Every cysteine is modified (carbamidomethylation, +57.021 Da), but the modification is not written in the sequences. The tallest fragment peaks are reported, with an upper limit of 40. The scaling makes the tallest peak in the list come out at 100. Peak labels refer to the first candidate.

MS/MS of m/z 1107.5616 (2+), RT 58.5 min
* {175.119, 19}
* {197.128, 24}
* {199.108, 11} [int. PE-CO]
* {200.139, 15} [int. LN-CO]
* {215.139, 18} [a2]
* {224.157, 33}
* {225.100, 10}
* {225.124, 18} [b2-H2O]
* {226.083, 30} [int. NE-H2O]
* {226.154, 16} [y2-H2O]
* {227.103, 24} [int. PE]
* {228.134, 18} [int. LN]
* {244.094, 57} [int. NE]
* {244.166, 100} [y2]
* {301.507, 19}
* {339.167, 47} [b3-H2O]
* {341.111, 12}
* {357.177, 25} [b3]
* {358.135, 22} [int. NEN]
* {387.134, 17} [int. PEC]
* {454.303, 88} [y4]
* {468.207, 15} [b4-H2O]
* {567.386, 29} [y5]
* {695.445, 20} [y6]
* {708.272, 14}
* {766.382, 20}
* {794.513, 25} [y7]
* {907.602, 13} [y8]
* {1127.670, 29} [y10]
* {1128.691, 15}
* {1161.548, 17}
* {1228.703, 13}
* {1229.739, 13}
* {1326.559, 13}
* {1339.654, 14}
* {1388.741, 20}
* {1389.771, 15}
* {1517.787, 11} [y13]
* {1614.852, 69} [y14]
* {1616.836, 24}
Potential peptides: {"ELNENPECTGYIVQLPLPK": "very high"}
Modifications: only the fixed ones
Elemental formula: C98H156N24O32S
Calculated mass: 2213.1038 Da
Matched intensity: 71%
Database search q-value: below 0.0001
From protein: Bifunctional protein FolD (folD, A0ABY6IAA0)
Residues: 84-102
Order not fixed by the main ion series: E1-N3, E4-N5, E7-T9, G10-Y11, P16-L17, P18-K19

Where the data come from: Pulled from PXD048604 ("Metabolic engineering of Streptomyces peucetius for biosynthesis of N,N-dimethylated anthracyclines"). The specimen is from Streptomyces peucetius subsp. caesius. Biomass lysed in SDS buffer, chloroform-methanol precipitation, RapiGest, DTT/iodoacetamide, trypsin digestion, StageTip C18 desalting; nanoLC (HSS T3 C18) on Q Exactive HF, positive DDA, MaxQuant LFQ. The digestion used trypsin. The instrument was Q Exactive HF, and the fragmentation method was HCD.